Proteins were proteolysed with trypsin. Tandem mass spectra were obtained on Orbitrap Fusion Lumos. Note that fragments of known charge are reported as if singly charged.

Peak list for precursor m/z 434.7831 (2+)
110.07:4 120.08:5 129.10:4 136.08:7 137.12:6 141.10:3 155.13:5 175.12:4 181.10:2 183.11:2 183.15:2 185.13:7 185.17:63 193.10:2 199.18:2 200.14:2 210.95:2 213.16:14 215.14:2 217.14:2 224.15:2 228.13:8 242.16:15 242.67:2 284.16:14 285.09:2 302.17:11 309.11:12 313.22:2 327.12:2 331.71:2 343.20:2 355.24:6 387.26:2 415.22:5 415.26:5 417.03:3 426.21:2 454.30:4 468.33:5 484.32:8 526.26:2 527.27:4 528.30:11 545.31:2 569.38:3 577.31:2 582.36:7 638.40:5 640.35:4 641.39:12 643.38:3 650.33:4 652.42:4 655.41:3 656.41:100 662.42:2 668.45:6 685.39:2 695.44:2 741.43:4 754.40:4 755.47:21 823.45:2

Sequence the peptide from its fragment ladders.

From precursor m/z 434.7831 and charge 2+, the neutral mass comes to 867.552 Da.

The y series is read from the C-terminus and starts from water plus a proton (19.018):
y1 155.13: +136.11 = K(+8.01)
y2 242.16: +87.03 = S
y3 355.24: +113.08 = L/I
y4 468.33: +113.09 = L/I
y5 569.38: +101.05 = T
y6 656.41: +87.03 = S
y7 755.47: +99.06 = V
Interval from the last y ion to the full peptide (MH+): 113.09 = L/I

The peptide that matches is LVSTLISK(+8), with a calculated mass of 867.552 Da. The steps do not tell L from I, so the letters chosen there are not shown by the ladders.

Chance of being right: 0.99
Annotated peaks:
155.13,y1
242.16,y2
355.24,y3
468.33,y4
569.38,y5
656.41,y6
755.47,y7
213.16,b2
137.12,y1-H2O
224.15,y2-H2O
638.40,y6-H2O
185.17,a2
215.14,int TL
284.16,int STL-H2O
302.17,int STL
415.26,int STLI